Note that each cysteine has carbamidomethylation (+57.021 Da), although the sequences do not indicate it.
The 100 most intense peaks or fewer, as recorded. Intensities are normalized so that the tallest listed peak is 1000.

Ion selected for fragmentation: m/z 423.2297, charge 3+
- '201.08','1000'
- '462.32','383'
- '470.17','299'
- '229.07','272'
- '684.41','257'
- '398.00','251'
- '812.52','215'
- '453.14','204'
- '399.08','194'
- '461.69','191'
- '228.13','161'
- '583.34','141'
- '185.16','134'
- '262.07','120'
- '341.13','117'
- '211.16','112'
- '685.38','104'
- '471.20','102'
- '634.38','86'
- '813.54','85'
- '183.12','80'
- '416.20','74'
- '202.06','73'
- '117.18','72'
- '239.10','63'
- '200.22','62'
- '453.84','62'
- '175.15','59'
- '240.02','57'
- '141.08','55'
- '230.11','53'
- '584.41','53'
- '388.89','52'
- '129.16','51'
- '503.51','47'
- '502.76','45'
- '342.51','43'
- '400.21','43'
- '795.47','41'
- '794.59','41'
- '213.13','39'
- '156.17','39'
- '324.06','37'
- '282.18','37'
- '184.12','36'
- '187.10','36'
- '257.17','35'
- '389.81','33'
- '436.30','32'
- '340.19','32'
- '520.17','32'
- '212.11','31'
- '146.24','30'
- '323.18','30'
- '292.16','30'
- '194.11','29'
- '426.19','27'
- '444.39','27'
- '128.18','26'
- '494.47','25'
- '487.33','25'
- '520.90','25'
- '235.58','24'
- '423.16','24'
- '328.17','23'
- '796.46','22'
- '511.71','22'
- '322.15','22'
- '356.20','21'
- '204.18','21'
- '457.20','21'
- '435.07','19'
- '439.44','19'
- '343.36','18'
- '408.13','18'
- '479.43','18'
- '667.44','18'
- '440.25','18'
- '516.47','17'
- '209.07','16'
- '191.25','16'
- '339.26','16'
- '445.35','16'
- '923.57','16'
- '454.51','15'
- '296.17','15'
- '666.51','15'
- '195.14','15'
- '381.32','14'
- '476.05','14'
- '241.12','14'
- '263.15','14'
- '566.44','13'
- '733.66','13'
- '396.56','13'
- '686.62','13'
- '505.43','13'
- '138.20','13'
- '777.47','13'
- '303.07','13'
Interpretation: DLVQQTLAHSR, confident, 99%
Mods: none | Elemental formula: C53H90N18O18 | Theoretical neutral mass: 1266.6680 Da | Precursor error: -0.6 ppm | Share of listed intensity explained: 45% | Backbone bonds with an ion: 8 of 10 | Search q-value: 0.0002 | Taxon: Methylorubrum extorquens
Peak assignments: y1 175.15; a2 201.08; b2-H2O 211.16; b2 229.07; y2 262.07; y5 2+ 292.16; b3 328.17; y4-NH3 453.14; y8-H2O 2+ 461.69; y4 470.17; y4 iso1 471.20; y5 583.34; y6 684.41; y7 812.52; y7 iso1 813.54

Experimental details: The sample is from Methylorubrum extorquens PA1. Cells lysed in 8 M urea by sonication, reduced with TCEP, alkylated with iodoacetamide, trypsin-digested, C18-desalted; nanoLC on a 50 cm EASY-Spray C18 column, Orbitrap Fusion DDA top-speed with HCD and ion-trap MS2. Experimental condition: strain: PA1; material: bacterial cells. Enzymatic digestion was performed using trypsin. Which instrument and fragmentation? Orbitrap Fusion and HCD. Expect fragment mass errors of up to 0.5 m/z.